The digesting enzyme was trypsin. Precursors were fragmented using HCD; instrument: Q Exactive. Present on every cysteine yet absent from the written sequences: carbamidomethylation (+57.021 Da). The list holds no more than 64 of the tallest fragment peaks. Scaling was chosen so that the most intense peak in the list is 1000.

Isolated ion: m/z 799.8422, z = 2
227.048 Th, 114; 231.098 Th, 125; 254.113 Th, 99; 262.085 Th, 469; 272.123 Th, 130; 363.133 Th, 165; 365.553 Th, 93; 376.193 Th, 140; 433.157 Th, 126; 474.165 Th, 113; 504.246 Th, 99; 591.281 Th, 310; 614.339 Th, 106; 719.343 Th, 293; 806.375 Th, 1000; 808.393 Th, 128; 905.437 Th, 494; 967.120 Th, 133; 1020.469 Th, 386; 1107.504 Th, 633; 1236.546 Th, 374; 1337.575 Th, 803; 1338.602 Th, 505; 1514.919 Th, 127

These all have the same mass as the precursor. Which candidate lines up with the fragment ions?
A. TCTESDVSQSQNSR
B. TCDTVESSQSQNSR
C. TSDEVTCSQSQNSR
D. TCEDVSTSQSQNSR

Answer A: TCTESDVSQSQNSR.

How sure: confident
Peaks accounted for:
376.193: y3
504.246: y4
591.281: y5
719.343: y6
806.375: y7
905.437: y8
1020.469: y9
1107.504: y10
1236.546: y11
1337.575: y12
262.085: b2
363.133: b3
474.165: b4-H2O
231.098: int TE
433.157: int TESD